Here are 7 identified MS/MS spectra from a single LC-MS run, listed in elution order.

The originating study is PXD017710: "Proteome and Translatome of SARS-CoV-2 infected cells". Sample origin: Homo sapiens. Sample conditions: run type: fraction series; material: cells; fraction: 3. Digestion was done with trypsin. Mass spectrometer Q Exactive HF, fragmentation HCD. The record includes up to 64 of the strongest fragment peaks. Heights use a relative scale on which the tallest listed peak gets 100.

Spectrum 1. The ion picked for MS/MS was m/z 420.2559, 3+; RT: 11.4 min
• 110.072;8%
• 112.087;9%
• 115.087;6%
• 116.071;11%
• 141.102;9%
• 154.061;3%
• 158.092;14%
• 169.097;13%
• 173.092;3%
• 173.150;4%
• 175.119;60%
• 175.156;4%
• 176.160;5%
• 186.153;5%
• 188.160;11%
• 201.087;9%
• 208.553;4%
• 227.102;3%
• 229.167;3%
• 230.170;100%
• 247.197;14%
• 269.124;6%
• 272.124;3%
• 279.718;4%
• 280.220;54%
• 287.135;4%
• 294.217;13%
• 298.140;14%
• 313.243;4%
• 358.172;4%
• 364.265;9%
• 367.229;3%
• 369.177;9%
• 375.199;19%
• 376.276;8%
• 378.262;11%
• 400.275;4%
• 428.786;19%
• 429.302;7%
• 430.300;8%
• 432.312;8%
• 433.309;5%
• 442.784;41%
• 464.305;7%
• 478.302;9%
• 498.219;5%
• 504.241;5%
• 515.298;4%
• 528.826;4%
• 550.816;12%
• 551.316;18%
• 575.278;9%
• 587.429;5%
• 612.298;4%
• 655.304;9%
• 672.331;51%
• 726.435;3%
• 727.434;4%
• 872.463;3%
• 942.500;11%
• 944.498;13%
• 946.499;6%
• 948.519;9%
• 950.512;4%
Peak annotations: 175.119 -> y1 +R | 375.199 -> y3 +AE | 504.241 -> y4 +E | 575.278 -> y5 +A | 672.331 -> y6 +P | 587.429 -> b1 +(tmt)-K(tmt) | 294.217 -> b1(2+) | 378.262 -> b3(2+) +PA | 442.784 -> b4(2+) +E | 478.302 -> b5(2+) +A | 158.092 -> y1-NH3 | 287.135 -> y2-NH3 | 358.172 -> y3-NH3 | 655.304 -> y6-NH3 | 272.124 -> int(AEA) | 298.140 -> int(PAE) | 369.177 -> int(PAEA) | 498.219 -> int(PAEAE) | 112.087 -> immonium R-NH3 | 230.170 -> tag ion
Putative IDs:
1) (tmt)-K(tmt)PAEAER, 99%

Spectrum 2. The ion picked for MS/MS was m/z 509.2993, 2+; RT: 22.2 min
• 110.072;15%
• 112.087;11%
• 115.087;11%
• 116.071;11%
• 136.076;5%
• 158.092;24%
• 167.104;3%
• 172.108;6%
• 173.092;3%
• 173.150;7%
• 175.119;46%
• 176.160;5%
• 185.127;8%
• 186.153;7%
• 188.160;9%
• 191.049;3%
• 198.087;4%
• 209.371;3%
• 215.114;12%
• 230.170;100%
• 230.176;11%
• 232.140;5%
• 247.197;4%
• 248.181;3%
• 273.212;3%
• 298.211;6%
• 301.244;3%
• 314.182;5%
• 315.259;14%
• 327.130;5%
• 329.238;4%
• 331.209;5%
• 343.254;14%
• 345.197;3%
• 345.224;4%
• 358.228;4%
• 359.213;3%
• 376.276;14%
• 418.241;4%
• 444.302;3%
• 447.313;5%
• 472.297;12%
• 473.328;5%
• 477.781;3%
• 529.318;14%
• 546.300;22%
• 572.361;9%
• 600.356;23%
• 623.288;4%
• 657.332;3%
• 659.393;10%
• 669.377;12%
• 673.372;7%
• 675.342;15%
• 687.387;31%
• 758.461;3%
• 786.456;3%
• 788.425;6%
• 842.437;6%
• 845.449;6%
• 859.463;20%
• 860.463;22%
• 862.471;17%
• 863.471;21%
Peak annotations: 175.119 -> y1 +R | 232.140 -> y2 +G | 331.209 -> y3 +V | 418.241 -> y4 +S | 546.300 -> y6 +GA | 675.342 -> y7 +E | 343.254 -> b1 +(tmt)-I | 472.297 -> b2 +E | 529.318 -> b3 +G | 600.356 -> b4 +A | 687.387 -> b5 +S | 786.456 -> b6 +V | 158.092 -> y1-NH3 | 215.114 -> y2-NH3 | 314.182 -> y3-NH3 | 657.332 -> y7-H2O | 669.377 -> b5-H2O | 315.259 -> a1 | 444.302 -> a2 | 572.361 -> a4 | 659.393 -> a5 | 758.461 -> a6 | 112.087 -> immonium R-NH3 | 230.170 -> tag ion
Putative IDs:
1) (tmt)-IEGASVGR, 99%

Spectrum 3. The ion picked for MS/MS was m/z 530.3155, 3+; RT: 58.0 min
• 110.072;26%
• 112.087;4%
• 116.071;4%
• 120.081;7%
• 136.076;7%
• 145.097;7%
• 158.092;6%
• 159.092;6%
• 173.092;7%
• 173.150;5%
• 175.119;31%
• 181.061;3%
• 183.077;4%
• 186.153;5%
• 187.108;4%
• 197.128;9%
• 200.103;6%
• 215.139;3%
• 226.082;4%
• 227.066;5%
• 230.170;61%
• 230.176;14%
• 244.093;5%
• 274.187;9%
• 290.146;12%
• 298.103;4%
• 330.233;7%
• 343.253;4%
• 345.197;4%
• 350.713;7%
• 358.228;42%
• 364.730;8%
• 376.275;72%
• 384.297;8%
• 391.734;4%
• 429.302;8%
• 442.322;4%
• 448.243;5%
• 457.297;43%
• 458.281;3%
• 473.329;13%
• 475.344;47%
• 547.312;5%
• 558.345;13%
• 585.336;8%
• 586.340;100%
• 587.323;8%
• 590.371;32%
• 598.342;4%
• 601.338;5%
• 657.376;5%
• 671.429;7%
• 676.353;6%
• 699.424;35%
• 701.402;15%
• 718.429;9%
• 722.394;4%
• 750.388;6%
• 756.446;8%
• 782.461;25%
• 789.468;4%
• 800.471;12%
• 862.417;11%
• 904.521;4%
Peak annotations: 376.275 -> y1 +K(tmt) | 475.344 -> y2 +V | 590.371 -> y3 +D | 718.429 -> y4 +Q | 789.468 -> y5 +A | 358.228 -> b1 +(tmt)-Q | 457.297 -> b2 +V | 586.340 -> b3 +E | 699.424 -> b4 +L | 800.471 -> b5 +T | 701.402 -> y4-NH3 | 350.713 -> y4-H2O(2+) | 782.461 -> b5-H2O | 330.233 -> a1 | 429.302 -> a2 | 558.345 -> a3 | 671.429 -> a4 | 145.097 -> int(TA-CO) | 173.092 -> int(TA) | 197.128 -> int(LT-H2O) | 200.103 -> int(AQ) | 215.139 -> int(LT) | 244.093 -> int(QD) | 230.170 -> tag ion
Putative IDs:
1) (tmt)-QVELTAQDVK(tmt), 99%

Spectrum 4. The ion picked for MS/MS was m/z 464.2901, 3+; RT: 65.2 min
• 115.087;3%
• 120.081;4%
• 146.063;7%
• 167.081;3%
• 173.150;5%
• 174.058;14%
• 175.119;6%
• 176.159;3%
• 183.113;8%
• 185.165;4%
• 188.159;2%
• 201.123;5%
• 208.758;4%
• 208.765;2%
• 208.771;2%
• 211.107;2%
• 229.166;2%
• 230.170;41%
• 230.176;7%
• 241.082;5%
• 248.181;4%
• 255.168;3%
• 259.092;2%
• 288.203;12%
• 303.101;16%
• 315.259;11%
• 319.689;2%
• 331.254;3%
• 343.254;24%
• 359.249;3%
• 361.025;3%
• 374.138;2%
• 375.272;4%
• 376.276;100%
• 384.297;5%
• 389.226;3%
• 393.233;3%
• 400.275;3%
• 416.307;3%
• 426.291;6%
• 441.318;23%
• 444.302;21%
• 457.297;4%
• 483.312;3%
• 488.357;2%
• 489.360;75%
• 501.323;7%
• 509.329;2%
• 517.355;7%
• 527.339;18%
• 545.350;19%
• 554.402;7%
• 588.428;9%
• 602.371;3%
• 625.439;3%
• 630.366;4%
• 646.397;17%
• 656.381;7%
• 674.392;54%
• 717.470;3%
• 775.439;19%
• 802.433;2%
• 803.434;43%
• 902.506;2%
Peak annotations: 376.276 -> y1 +K(tmt) | 489.360 -> y2 +I | 588.428 -> y3 +V | 717.470 -> y4 +E | 343.254 -> b1 +(tmt)-L | 444.302 -> b2 +T | 545.350 -> b3 +T | 674.392 -> b4 +E | 803.434 -> b5 +E | 902.506 -> b6 +V | 359.249 -> y1-NH3 | 426.291 -> b2-H2O | 527.339 -> b3-H2O | 656.381 -> b4-H2O | 315.259 -> a1 | 416.307 -> a2 | 517.355 -> a3 | 646.397 -> a4 | 775.439 -> a5 | 241.082 -> int(EE-H2O) | 259.092 -> int(EE) | 230.170 -> tag ion
Putative IDs:
1) (tmt)-LTTEEVIK(tmt), 99%

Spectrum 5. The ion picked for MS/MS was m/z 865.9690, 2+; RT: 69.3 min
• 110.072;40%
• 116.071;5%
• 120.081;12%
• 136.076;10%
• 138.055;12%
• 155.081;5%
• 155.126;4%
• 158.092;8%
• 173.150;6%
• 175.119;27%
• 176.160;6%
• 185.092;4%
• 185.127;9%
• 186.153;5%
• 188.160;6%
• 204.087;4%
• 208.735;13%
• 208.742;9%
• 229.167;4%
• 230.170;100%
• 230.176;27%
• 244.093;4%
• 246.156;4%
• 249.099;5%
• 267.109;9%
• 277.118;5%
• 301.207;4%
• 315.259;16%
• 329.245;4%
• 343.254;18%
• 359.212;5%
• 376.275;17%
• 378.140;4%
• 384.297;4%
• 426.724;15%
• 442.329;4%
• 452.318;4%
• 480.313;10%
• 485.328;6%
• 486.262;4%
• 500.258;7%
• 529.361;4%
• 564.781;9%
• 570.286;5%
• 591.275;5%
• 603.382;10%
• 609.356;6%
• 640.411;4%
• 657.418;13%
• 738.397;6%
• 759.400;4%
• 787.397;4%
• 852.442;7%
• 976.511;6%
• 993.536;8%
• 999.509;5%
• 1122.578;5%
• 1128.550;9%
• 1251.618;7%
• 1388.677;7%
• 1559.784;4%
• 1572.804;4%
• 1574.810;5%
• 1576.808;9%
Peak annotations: 175.119 -> y1 +R | 603.382 -> y5 | 993.536 -> y8 +NFE | 1122.578 -> y9 +E | 1251.618 -> y10 +E | 1388.677 -> y11 +H | 343.254 -> b1 +(tmt)-L | 480.313 -> b2 +H | 609.356 -> b3 +E | 738.397 -> b4 +E | 852.442 -> b5 +N | 999.509 -> b6 +F | 500.258 -> b6(2+) | 1128.550 -> b7 +E | 564.781 -> b7(2+) | 158.092 -> y1-NH3 | 976.511 -> y8-NH3 | 315.259 -> a1 | 452.318 -> a2 | 110.072 -> immonium H | 120.081 -> immonium F | 230.170 -> tag ion
Putative IDs:
1) (tmt)-LHEENFEITTLR, 99%

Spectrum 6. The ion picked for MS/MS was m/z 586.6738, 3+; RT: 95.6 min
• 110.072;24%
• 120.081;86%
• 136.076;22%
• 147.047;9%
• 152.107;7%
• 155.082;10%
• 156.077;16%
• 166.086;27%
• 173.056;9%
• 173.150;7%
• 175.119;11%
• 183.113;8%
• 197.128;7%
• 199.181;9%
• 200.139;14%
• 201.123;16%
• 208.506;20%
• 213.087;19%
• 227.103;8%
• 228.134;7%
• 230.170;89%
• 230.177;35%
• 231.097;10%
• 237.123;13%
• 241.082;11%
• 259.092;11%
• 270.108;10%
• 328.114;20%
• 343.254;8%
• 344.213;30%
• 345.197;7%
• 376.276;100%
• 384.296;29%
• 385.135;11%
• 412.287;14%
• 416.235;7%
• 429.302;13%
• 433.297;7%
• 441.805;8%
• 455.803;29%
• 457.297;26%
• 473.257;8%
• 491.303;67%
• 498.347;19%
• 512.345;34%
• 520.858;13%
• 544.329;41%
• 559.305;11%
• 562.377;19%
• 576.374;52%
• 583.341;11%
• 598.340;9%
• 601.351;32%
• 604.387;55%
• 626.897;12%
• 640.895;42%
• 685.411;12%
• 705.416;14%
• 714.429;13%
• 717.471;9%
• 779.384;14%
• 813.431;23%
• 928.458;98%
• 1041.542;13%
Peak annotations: 376.276 -> y1 +K(tmt) | 491.303 -> y2 +D | 604.387 -> y3 +I | 717.471 -> y4 +L | 344.213 -> b1 +(tmt)-N | 457.297 -> b2 +L | 544.329 -> b3 +S | 601.351 -> b4 +G | 813.431 -> b6 +PD | 928.458 -> b7 +D | 1041.542 -> b8 +L | 583.341 -> b4-H2O | 429.302 -> a2 | 270.108 -> int(GPD) | 328.114 -> int(PDD) | 385.135 -> int(GPDD) | 230.170 -> tag ion
Putative IDs:
1) (tmt)-NLSGPDDLLIDK(tmt), 99%

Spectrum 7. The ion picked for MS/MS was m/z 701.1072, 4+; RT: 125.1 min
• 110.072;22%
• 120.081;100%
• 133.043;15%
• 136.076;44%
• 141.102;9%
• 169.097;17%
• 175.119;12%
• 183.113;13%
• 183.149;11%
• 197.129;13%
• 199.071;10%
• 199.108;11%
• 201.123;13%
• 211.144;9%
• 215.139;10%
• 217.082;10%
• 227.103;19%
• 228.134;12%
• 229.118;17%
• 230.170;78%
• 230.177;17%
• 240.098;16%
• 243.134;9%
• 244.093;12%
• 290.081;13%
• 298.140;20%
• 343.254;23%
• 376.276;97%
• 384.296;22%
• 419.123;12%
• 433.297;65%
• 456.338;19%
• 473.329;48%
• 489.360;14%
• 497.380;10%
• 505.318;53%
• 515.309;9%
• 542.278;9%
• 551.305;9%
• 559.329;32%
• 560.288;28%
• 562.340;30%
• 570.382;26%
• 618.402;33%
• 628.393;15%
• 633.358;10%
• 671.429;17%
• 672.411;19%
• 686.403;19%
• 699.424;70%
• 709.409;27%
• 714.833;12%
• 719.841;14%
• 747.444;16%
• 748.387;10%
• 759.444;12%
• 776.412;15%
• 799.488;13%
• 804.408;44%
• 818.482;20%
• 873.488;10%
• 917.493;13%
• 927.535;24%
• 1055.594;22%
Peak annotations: 376.276 -> y1 +K(tmt) | 505.318 -> y2 +E | 618.402 -> y3 +I | 747.444 -> y4 +E | 818.482 -> y5 +A | 343.254 -> b1 +(tmt)-I | 456.338 -> b2 +L | 570.382 -> b3 +N | 699.424 -> b4 +E | 927.535 -> b6 +ID | 1055.594 -> b8 +AG | 671.429 -> a4 | 228.134 -> int(AGV) | 244.093 -> int(DAG) | 419.123 -> int(C(cam)EE) | 133.043 -> immonium C(cam) | 136.076 -> immonium Y | 230.170 -> tag ion
Putative IDs:
1) (tmt)-ILNEIDAGVC(cam)EEM(ox)TYAEIEK(tmt), 99%